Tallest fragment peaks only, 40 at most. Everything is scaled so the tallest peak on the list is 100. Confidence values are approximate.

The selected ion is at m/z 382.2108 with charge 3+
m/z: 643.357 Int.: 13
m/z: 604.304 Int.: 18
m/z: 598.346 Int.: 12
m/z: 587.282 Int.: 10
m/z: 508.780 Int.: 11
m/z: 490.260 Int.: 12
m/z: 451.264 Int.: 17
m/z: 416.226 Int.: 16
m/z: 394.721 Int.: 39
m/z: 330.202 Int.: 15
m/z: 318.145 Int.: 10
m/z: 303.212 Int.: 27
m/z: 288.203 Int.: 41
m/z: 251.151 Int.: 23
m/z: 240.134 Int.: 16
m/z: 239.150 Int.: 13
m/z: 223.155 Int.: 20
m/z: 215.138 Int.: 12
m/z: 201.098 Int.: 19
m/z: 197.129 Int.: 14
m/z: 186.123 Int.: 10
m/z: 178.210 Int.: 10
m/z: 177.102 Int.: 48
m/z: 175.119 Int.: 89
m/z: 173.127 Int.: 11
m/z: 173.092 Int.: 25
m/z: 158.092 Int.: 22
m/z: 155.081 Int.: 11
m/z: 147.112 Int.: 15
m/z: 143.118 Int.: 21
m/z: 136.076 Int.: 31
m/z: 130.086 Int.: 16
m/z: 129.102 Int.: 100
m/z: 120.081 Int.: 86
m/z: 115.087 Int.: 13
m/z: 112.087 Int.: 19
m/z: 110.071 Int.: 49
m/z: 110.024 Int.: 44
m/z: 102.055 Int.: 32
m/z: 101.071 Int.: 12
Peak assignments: 101.071 is a(1); 102.055 is immonium E; 112.087 is immonium R-NH3; 158.092 is y(1)-NH3; 175.119 is y(1); 303.212 is y(2); 330.202 is y(5)++; 394.721 is y(6)++; 451.264 is y(7)++; 508.780 is y(8)++
Ranked matches:
1) QDLERAEKR (90%)
Chemical formula: C46H81N17O17 | Precursor error: +9.5 ppm | Backbone bonds with an ion: 6 of 8 | Observed mass: 1143.611 Da | Order taken from the database: R5-E7

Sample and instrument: Sample conditions: run type: standard. Fragmentation was done with HCD. Sample: chemically synthesised peptides.